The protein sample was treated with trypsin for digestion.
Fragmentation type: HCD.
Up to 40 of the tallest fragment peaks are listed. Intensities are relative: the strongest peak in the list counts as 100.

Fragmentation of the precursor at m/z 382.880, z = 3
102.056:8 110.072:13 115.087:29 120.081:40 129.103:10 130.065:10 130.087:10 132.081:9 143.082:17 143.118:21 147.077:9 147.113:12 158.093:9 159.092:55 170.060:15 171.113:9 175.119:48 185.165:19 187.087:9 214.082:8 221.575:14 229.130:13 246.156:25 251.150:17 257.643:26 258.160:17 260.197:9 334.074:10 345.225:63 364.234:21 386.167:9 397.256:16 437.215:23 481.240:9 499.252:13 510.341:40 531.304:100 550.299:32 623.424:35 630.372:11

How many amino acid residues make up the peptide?
It contains 11 residues.

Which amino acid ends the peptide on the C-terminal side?
R (arginine).

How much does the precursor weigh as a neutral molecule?
1145.618 Da; that is (m/z − 1.00728) times 3.

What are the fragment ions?
internal-GL-28 at 143.118, a2 at 147.077, y1-17 at 158.093, imm W at 159.092, internal-GL at 171.113, y1 at 175.119, b3-18 at 214.082, y2-17 at 229.130, y2 at 246.156, y4-17(2+) at 257.643, y3 at 345.225, b6-18 at 499.252, y4 at 531.304, y5 at 630.372

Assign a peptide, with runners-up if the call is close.
1. SSGLTAVWVAR, probability 99%

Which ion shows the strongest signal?
The signal at m/z 531.304 is annotated y4: the last 4 residues (WVAR), charge 1+.

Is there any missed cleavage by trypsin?
No missed cleavages.

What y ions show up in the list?
y1, y2, y3, y4 and y5.

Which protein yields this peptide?
Coatomer subunit alpha (COPA, P53621), residues 413 to 423.